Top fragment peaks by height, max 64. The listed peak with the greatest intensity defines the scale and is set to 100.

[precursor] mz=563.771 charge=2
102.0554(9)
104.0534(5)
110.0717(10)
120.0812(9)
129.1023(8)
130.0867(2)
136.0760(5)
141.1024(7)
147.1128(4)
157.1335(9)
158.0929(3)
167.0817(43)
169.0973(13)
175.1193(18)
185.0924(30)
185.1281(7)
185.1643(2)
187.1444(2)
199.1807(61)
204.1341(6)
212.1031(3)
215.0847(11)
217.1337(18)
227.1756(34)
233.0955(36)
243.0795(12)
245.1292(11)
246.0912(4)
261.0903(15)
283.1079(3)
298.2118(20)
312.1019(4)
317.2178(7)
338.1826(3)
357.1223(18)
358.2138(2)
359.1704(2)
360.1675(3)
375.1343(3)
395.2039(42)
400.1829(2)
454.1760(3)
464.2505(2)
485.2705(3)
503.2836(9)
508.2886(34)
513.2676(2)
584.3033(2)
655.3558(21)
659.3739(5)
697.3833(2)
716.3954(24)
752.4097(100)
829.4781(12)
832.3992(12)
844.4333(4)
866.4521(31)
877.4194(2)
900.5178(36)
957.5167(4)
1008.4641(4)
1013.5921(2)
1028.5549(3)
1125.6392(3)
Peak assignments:
y(1)	175.1193
y(2)	338.1826
y(3)	395.2039
y(4)	508.2886
y(5)	655.3558
y(6)	752.4097
y(7)	866.4521
b(2)	261.0903
b(3)	375.1343
y(1)-NH3	158.0929
b(2)-H2O	243.0795
b(3)-H2O	357.1223
b(4)-H2O	454.1760
a(1)	102.0554
a(2)	233.0955
NP internal	212.1031
PF-CO internal	217.1337
PF internal	245.1292
MN internal	246.0912
PFL internal	358.2138
NPF internal	359.1704
imm. M	104.0534
imm. F	120.0812
imm. Y	136.0760
Top candidate: EMNPFLGYR, 0.99
PTMs: none
Molecular formula: C51H75N13O14S
Theoretical neutral mass: 1125.5277 Da
Cleavages seen: 7 of 8
From protein: Phosphoenolpyruvate-protein phosphotransferase (ptsI, P08838)
Residues: 350-358
Measured neutral mass: 1125.527 Da
Order not fixed by the main ion series: E1-M2

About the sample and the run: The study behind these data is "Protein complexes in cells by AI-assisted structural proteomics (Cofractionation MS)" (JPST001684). The biological material was derived from Bacillus subtilis subsp. subtilis str. 168. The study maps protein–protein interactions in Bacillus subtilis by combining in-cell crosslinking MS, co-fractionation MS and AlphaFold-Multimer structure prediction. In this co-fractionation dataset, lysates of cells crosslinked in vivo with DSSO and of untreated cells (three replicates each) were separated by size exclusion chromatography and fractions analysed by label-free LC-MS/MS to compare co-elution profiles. The sample: strain: 168. Digestion: trypsin. Spectra from Q Exactive.